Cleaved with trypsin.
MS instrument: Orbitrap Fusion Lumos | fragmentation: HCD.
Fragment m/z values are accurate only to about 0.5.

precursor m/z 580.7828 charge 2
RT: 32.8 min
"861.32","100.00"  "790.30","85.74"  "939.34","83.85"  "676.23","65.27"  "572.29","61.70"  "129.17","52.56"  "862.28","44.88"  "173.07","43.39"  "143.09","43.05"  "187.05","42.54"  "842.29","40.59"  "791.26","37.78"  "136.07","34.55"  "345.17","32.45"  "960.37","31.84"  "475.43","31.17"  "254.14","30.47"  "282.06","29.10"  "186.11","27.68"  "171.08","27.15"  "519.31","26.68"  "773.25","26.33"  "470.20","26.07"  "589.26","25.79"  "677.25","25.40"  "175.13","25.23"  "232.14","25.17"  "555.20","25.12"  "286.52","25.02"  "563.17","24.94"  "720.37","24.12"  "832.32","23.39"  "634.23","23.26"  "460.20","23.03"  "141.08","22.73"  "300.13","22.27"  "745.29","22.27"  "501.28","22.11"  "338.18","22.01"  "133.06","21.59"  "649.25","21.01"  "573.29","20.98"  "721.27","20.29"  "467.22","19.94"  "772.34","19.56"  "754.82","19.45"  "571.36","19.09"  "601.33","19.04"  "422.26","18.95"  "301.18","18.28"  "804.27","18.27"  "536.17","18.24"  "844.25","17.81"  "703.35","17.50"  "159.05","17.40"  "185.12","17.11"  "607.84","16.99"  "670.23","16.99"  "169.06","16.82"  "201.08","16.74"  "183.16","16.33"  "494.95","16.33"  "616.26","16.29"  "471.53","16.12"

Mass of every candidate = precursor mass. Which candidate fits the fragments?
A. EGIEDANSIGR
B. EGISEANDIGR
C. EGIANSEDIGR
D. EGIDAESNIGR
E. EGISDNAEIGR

Option C. Compare the matched b and y ions: 6 for A, 7 for B, 12 for C, 7 for D and 7 for E.

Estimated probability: 0.99
Labelled peaks:
mz,ion
861.32,y8
790.30,y7
676.23,y6
862.28,y8 iso1
187.05,b2
791.26,y7 iso1
345.17,y3
282.06,b3-H2O
773.25,y7-NH3
589.26,y5
677.25,y6 iso1
175.13,y1
232.14,y2
555.20,b6-NH3
460.20,y4
300.13,b3
467.22,b5-H2O
772.34,y7-H2O
159.05,a2
169.06,b2-H2O